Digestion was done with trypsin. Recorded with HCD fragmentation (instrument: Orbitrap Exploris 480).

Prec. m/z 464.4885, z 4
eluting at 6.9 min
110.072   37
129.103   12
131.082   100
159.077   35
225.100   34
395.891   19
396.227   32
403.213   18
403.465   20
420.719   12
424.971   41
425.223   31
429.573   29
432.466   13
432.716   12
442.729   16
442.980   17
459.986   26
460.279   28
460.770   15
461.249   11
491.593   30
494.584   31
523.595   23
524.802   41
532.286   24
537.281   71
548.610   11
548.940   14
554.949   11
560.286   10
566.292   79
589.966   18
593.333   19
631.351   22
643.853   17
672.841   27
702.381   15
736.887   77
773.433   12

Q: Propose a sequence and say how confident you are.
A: SASHGETHEFRAEIRK
Confidence: 0.99

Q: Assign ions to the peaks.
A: 110.072: immonium H, 129.103: y1-H2O+, 131.082: a2+, 159.077: b2+, 225.100: int. SH, 395.891: y9+++, 403.213: y13++++, 403.465: y13++++ M+1, 424.971: y14++++, 425.223: y14++++ M+1, 429.573: y10+++, 442.729: y15++++, 442.980: y15++++ M+1, 459.986: precursor-H2O++++, 460.279: y7++, 491.593: y12+++, 524.802: y8++, 537.281: y13+++, 566.292: y14+++, 589.966: y15+++, 593.333: y9++, 643.853: y10++, 736.887: y12++